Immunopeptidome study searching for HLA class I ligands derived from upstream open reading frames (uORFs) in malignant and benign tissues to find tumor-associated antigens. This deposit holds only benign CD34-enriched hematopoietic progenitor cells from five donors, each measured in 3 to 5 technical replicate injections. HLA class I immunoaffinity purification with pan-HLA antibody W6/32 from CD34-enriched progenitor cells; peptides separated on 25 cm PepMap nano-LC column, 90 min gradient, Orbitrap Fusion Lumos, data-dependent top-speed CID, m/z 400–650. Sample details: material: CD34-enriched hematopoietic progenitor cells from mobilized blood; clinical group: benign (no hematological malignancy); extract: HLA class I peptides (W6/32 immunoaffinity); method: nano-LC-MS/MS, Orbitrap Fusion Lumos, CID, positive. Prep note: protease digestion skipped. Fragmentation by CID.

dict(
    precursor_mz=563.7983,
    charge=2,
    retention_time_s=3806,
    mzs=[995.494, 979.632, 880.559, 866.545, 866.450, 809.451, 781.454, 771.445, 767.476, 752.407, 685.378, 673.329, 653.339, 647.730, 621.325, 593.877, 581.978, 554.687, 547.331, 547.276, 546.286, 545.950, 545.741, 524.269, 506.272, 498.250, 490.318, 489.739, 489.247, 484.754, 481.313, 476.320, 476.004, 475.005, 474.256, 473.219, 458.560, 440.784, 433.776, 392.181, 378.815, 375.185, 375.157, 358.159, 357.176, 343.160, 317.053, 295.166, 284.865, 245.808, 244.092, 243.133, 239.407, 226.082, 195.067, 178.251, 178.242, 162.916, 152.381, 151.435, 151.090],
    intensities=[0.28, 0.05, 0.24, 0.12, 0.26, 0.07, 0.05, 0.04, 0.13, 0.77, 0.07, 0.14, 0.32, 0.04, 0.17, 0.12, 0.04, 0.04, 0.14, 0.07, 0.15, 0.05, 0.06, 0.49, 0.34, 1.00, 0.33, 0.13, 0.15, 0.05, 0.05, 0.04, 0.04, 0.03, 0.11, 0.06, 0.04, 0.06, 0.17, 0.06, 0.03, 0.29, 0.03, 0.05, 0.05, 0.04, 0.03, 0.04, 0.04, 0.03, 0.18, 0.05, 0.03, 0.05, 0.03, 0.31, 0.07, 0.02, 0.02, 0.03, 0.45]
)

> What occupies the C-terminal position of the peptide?
Leucine or isoleucine (L/I).

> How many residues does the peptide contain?
9 residues in total.

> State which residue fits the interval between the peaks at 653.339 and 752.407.
The gap amounts to 99.068; the matching residue is valine (V) at residue mass 99.068.

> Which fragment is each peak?
- 375.185: y3
- 474.256: y4
- 621.325: y5
- 506.272: b4
- 653.339: b5
- 752.407: b6
- 866.450: b7
- 995.494: b8
- 498.250: b8++
- 243.133: y2-H2O
- 357.176: y3-H2O
- 358.159: y3-NH3
- 489.247: b4-NH3
- 489.739: b8-NH3++
- 226.082: int NE-H2O
- 244.092: int NE
- 343.160: int VNE

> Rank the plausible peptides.
RYSVFVNEL
Match confidence: very strong, 99%

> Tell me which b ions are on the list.
b4, b5, b6, b7 and b8.

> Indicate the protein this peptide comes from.
Conserved oligomeric Golgi complex subunit 2 (COG2, Q14746), residues 453 to 461.